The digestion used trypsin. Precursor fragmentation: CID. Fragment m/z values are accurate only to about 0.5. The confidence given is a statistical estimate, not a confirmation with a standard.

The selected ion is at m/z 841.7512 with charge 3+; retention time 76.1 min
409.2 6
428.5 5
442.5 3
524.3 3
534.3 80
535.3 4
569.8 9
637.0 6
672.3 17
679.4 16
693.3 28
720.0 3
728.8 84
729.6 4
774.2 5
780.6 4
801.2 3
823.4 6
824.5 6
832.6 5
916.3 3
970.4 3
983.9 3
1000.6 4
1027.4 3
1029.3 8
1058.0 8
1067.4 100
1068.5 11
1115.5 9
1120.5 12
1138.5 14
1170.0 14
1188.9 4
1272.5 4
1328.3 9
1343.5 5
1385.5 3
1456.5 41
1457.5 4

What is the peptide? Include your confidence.
IAVWSDEDLKDLAPFDAIDDFK - 99%

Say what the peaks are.
409.2 → y3
524.3 → y4
534.3 → y9^2+
569.8 → y10^2+
637.0 → b11^2+
672.3 → b6
679.4 → y18-H2O^3+
693.3 → b12^2+
720.0 → b13-H2O^2+
728.8 → b13^2+
780.6 → y20^3+
801.2 → b7
823.4 → y7
916.3 → b8
970.4 → y8
983.9 → y17^2+
1000.6 → b18^2+
1027.4 → y18^2+
1029.3 → b9
1058.0 → b19^2+
1067.4 → y9
1068.5 → y9 13C
1115.5 → b20^2+
1120.5 → y19^2+ or y10-H2O
1138.5 → y10
1170.0 → y20^2+
1188.9 → b21^2+
1272.5 → b11
1385.5 → b12
1456.5 → b13
1457.5 → b13 13C

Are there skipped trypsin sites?
1 altogether: after K10.

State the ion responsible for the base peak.
What appears at m/z 1067.4 is y9, namely the last 9 residues (PFDAIDDFK), charge 1+.